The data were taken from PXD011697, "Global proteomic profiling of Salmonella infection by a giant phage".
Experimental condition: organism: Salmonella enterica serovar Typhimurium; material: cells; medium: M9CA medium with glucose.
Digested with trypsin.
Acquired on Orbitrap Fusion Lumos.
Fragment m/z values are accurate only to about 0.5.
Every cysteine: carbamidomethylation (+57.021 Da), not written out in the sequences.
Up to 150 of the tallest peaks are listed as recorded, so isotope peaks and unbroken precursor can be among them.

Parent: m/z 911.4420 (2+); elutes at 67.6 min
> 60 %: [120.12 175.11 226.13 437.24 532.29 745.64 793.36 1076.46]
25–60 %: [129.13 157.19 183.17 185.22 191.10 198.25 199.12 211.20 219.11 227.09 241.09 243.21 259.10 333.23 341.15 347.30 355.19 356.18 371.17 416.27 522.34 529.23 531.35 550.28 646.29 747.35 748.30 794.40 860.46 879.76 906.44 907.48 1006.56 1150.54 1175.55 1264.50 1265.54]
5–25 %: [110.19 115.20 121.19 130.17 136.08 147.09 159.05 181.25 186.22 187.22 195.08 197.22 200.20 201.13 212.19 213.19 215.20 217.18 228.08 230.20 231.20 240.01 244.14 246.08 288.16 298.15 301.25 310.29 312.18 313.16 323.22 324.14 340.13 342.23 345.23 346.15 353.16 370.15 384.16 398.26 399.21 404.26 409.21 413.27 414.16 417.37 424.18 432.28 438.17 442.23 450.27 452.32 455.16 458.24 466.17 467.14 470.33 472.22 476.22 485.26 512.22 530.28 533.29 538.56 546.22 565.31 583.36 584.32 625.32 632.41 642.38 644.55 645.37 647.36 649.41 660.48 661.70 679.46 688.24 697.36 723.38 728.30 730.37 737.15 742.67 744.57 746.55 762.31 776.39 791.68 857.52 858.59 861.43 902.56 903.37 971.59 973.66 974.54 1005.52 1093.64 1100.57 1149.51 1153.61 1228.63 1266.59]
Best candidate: FANPQDGSVIFDDQIR - 99%
Modifications: none | Share of listed intensity explained: 21% | Cleavages seen: 13 of 15
What each peak is: y1 = 175.11, a2 = 191.10, b2-H2O = 201.13, b2 = 219.11, y2 = 288.16, b3 = 333.23, y3-H2O = 398.26, b4-NH3 = 413.27, y3 = 416.27, y4 = 531.35, y5 = 646.29, y5 iso1 = 647.36, b7 = 730.37, y13²⁺ = 745.64, y6-NH3 = 776.39, y6 = 793.36, prec-H2O²⁺ = 902.56, y7 = 906.44, y8 = 1005.52, y10 = 1149.51, y11 = 1264.50